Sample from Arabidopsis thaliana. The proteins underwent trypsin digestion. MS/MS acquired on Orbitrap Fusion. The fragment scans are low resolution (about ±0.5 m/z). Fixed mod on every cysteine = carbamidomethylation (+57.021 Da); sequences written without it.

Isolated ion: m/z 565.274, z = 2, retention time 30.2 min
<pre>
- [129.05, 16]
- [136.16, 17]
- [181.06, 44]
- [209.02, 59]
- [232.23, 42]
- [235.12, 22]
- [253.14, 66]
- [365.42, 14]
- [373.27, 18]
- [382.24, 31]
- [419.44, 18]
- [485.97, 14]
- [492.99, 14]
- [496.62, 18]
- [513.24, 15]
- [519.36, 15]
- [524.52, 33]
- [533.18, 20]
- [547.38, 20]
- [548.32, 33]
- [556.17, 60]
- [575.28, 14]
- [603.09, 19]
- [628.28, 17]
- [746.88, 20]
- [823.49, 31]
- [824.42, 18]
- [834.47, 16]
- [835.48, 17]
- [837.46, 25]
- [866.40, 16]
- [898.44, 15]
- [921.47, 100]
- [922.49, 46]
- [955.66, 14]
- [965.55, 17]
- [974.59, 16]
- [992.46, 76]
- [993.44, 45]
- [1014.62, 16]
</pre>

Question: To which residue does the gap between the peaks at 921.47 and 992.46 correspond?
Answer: The distance between the peaks is 70.99, which fits the residue mass of alanine (A), 71.04.

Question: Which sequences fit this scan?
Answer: HASMGLSVDGR - very high, 99%

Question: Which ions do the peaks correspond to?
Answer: 232.23 (y2+) | 533.18 (y5+) | 834.47 (y8+) | 921.47 (y9+) | 992.46 (y10+) | 209.02 (b2+) | 898.44 (b9+) | 628.28 (y6-H2O+) | 181.06 (a2+) | 556.17 (precursor-H2O++) | 922.49 (y9+ 13C) | 993.44 (y10+ 13C)